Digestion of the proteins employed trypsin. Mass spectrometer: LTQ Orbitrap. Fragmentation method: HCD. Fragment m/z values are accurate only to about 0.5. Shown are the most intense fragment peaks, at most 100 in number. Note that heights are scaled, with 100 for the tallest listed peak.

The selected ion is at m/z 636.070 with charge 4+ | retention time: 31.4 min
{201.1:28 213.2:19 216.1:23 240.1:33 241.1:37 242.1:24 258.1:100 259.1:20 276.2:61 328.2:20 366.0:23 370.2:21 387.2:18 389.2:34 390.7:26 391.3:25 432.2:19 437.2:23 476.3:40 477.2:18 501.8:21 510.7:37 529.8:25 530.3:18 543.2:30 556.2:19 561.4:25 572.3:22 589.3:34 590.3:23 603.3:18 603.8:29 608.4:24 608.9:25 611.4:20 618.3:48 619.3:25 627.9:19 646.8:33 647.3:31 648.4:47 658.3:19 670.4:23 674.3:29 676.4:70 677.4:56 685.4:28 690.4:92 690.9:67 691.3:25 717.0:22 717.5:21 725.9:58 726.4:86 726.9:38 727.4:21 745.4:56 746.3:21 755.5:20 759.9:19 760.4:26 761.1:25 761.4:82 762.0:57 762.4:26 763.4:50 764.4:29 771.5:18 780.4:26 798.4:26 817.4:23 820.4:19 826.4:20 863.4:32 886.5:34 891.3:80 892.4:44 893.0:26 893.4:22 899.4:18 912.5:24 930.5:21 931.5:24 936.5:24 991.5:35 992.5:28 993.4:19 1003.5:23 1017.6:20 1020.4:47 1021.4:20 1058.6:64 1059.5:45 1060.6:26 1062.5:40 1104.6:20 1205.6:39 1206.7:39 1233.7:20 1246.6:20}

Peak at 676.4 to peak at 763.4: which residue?
It works out to 87.0, which fits serine (S) (residue mass 87.0).

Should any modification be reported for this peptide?
No, nothing to report.

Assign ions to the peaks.
690.4 (y12++), 726.4 (y13++), 761.4 (y14++), 891.3 (b8), 676.4 (b6), 1058.6 (y9), 276.2 (y2), 763.4 (b7), 1020.4 (b9 or b19++), 1059.5 (y9 isotope), 892.4 (b8 isotope), 476.3 (b4), 1205.6 (y10), 510.7 (b9++), 589.3 (b5), 886.5 (y7), 389.2 (y3), 646.8 (y11++), 764.4 (b7 isotope), 529.8 (y9++), 572.3 (b5-NH3), 826.4 (y15++), 771.5 (y6), 603.3 (y10++)

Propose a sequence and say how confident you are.
DGFRLSSQEAASSFGDDRLLIEK
Estimated probability: 99%

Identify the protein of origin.
Propionyl-CoA carboxylase alpha chain, mitochondrial (PCCA, P05165), residues 240 to 262.

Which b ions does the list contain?
b4, b5, b6, b7, b8 and b9.

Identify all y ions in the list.
y2, y3, y6, y7, y9, y10, y11, y12, y13, y14 and y15.

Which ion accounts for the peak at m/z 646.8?
Identity of m/z 646.8: y11++ - the last 11 residues (SFGDDRLLIEK), charge 2+.